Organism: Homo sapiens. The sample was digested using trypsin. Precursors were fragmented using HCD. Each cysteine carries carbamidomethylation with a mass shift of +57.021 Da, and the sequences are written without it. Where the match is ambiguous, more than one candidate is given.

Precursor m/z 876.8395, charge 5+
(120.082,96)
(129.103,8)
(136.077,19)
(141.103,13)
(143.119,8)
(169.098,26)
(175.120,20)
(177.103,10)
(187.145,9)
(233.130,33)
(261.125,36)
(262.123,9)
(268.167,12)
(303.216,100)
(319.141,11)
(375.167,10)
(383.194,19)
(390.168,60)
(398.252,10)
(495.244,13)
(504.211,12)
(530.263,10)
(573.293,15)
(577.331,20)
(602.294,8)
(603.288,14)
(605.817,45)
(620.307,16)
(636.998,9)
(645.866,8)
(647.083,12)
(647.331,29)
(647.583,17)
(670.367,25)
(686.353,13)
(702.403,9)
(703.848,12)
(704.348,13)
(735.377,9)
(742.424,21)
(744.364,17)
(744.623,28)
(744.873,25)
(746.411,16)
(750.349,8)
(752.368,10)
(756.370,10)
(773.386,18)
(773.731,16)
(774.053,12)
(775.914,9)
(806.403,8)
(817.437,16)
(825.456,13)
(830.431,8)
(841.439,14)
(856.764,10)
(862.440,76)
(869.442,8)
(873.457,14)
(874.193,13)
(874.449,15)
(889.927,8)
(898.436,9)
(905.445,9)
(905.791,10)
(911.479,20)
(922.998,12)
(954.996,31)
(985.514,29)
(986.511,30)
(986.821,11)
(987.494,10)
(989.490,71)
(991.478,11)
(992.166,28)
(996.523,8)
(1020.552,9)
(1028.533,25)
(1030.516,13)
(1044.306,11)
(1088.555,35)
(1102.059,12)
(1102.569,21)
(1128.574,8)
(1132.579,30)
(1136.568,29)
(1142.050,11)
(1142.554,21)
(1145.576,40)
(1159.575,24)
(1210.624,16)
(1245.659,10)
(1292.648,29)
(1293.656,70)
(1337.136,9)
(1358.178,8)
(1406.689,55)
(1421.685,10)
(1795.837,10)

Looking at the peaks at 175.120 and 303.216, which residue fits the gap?
They sit 128.096 apart, and that matches lysine (K) (residue mass 128.095).

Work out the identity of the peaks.
303.216 y2 | 120.082 F immonium | 862.440 y23+++ | 989.490 b9 | 390.168 internal PYE | 1406.689 b13 | 1145.576 b11 | 261.125 internal PY | 1088.555 b10 | 233.130 internal PY-CO | 954.996 y17++ | 1292.648 b12 | 992.166 y26+++ | 169.098 internal PA | 670.367 b6 | 1028.533 y18++ | 1159.575 y20++ | 1102.569 y19++ 13C | 577.331 y10++ | 911.479 y16++ | 175.120 y1 | 136.077 Y immonium | 383.194 internal PAVD | 773.386 y20+++ | 817.437 b7 | 874.449 b8 | 573.293 b11++ | 704.348 b13++ 13C | 495.244 b9++ | 825.456 y14++ | 141.103 internal PA-CO | 268.167 internal PAV | 703.848 b13++ | 504.211 internal NPYE | 922.998 y17-CH4SO++ | 1102.059 y19++ | 319.141 internal GFN | 530.263 internal PAVDF | 1795.837 b16 | 398.252 b3 | 752.368 b14++ | 375.167 internal NPY | 898.436 b16++ | 636.998 y17+++ | 905.445 y24+++ | 775.914 y13++ | 702.403 y12++ | 996.523 y18-CH4SO++ | 645.866 y11++ | 806.403 y21+++ | 889.927 b16-NH3++

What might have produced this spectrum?
RLQSGQFGDVGFNPYEPAVDFFSGDVM(ox)IHPVTNRPADKR (prob. 99%)